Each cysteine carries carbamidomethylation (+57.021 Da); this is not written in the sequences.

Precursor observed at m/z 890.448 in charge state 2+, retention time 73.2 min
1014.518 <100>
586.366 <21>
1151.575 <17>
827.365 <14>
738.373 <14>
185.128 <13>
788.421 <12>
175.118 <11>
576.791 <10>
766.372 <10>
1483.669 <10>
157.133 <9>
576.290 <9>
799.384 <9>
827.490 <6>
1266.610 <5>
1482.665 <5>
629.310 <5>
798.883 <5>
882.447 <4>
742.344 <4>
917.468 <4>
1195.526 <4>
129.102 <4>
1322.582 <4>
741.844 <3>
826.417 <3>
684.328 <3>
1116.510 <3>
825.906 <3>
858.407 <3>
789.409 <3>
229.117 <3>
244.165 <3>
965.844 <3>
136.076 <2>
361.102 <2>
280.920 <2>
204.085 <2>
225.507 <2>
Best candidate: ALIDTDHPESDQIAVR - 0.99
Modified residues: none | Formula: C75H122N22O28 | Calculated monoisotopic mass: 1778.8799 Da | Bond coverage: 11 of 15 | Protein match: Spectrin beta chain (MEDL_33066, A0A8S3SNE2) | Species: Mytilus edulis | Neutral mass: 1778.881 Da | Order not fixed by the main ion series: A1-L2, S10-D11, I13-V15
Assignments: 157.133 [a2+]; 175.118 [y1+]; 185.128 [b2+]; 229.117 [int. ID]; 576.290 [y10++]; 576.791 [y10++ isotope]; 586.366 [y5+]; 629.310 [b6+]; 684.328 [y12++]; 738.373 [a7+]; 741.844 [y13++]; 742.344 [y13++ isotope]; 766.372 [b7+]; 788.421 [y7+]; 917.468 [y8+]; 1014.518 [y9+]; 1151.575 [y10+]; 1266.610 [y11+]; 1322.582 [b12+]; 1482.665 [y13+]

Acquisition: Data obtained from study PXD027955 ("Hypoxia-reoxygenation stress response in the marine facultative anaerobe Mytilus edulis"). This one is from Mytilus edulis. Conditions of this sample: material: digestive gland mitochondria; extract: phosphoprotein enrichment; treatment: normoxic control. The proteins had been digested by trypsin. Instrument of acquisition: Q Exactive.